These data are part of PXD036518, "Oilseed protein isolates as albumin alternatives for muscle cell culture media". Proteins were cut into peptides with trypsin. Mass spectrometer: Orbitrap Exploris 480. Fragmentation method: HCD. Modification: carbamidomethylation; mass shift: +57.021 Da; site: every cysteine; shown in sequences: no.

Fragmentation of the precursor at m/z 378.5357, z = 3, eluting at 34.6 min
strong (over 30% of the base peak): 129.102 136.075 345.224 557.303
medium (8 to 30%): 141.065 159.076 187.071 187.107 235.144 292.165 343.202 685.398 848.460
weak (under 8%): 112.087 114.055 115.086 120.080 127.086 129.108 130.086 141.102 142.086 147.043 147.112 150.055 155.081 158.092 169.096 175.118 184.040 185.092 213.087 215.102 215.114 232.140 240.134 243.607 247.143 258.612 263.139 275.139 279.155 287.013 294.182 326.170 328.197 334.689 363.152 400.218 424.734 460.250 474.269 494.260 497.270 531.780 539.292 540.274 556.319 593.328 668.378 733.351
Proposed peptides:
#1 ADVYKPN[+0.9840]LGR (99%)
Formula: C50H80N14O16
Calculated mass: 1132.5877 Da
Precursor mass error: -2.1 ppm
Share of listed intensity explained: 64%
Bonds covered: 9 of 9
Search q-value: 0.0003
Fragment annotation: 557.303 y5 | 136.075 imm(Y) | 345.224 y3 | 159.076 a2 | 187.107 int. DV-CO | 292.165 int. YK | 685.398 y6 | 235.144 int. VY-CO | 187.071 b2 | 343.202 y6++ | 848.460 y7 | 175.118 y1 | 460.250 y4 | 215.102 int. DV | 279.155 y5++ | 531.780 y9++ | 232.140 y2 | 540.274 y5-NH3 | 424.734 y7++ | 213.087 int. PN[+0.9840] | 334.689 y6-NH3++ | 474.269 y8++ | 263.139 int. VY | 158.092 y1-NH3 | 328.197 y3-NH3 | 326.170 int. PN[+0.9840]L | 215.114 y2-NH3 | 112.087 imm(R-NH3) | 185.092 int. PN[+0.9840]-CO